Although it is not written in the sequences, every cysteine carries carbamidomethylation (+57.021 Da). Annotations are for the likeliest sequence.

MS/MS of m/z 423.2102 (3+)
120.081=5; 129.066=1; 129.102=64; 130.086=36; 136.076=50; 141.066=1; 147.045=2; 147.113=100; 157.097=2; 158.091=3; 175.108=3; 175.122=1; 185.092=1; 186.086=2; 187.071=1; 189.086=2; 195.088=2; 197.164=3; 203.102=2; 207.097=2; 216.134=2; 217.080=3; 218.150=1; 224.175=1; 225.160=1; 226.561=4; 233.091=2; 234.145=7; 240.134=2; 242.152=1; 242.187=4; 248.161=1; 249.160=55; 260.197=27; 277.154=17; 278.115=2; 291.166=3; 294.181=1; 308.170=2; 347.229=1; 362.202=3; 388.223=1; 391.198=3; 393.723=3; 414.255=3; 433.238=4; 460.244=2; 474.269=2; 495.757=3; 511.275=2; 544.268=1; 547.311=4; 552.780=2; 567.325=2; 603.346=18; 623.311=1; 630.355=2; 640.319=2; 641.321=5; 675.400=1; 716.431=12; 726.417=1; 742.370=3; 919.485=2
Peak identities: y1+ +K at 147.113; y2+ +S at 234.145; y3+ +I at 347.229; y5+ +AE at 547.311; y6+ +K at 675.400; y8+ +DE at 919.485; y8++ at 460.244; y9++ +A at 495.757; y10++ +N at 552.780; b2+ +YN at 278.115; y1-H2O+ at 129.102; y1-NH3+ at 130.086; y2-H2O+ at 216.134; y7-H2O++ at 393.723; y10-NH3++ at 544.268; NA-CO internal at 158.091; NA internal at 186.086; AD internal at 187.071; imm(Y) at 136.076
Candidates, best first: {"YNADEKAEISK": "99%"}
PTMs: none | Error: -0.3 ppm | Share of listed intensity explained: 56% | Bonds covered: 8 of 10 | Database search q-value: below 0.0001 | Species: Fervidobacterium pennivorans | Precursor neutral mass: 1266.609 Da

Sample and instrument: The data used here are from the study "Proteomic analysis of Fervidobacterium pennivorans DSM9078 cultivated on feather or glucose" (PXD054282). This sample is of Fervidobacterium pennivorans DSM 9078 origin. Sample details: strain: DSM 9078; genome: CP003260. Protease: trypsin. The data come from Orbitrap Exploris 480.